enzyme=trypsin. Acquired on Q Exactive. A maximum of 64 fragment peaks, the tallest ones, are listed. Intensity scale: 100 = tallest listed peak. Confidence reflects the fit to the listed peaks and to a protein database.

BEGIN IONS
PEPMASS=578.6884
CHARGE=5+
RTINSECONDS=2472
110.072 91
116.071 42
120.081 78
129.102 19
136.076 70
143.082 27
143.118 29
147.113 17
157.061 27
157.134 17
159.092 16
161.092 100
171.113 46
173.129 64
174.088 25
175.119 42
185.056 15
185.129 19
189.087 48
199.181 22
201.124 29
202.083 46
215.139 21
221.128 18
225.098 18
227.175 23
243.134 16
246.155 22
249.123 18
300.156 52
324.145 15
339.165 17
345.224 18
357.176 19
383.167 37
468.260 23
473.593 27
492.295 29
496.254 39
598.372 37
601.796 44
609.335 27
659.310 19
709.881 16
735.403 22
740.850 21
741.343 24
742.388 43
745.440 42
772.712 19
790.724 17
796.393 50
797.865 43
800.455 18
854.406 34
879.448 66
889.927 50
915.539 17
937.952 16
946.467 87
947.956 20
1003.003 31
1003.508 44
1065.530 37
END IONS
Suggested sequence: TSNSIASSHILALNYDHWHYSFVAR
Confidence: 0.99
Other candidates: nothing close
Modifications: none | Molecular formula: C131H189N37O38 | Monoisotopic mass: 2888.3994 Da | Error: +2.1 ppm | Backbone bonds with an ion: 18 of 24 | Precursor neutral mass: 2888.406 Da | Residues whose order the peaks leave open: T1-S2, N3-I5, S7-H9, Y20-S21
Peak identities:
y1: 175.119
y2: 246.155
y3: 345.224
y4: 492.295
y6: 742.388
y7: 879.448
y8: 1065.530
y9²⁺: 601.796
y10²⁺: 659.310
y11²⁺: 740.850
y12²⁺: 797.865
y13²⁺: 854.406
y14²⁺: 889.927
y15²⁺: 946.467
y16²⁺: 1003.003
y19³⁺: 772.712
y20³⁺: 796.393
b2: 189.087
y15-NH3²⁺: 937.952
a2: 161.092
internal VA-CO: 143.118
internal IA-CO: 157.134
internal VA: 171.113
internal SI-CO: 173.129
internal SN-CO: 174.088
internal IA: 185.129
internal IL-CO: 199.181
internal SI: 201.124
internal SN: 202.083
internal SH: 225.098
internal IL: 227.175
internal HW: 324.145
internal ASSH: 383.167
Imm-H: 110.072
Imm-F: 120.081
Imm-Y: 136.076
Imm-W: 159.092
y16²⁺ isotope: 1003.508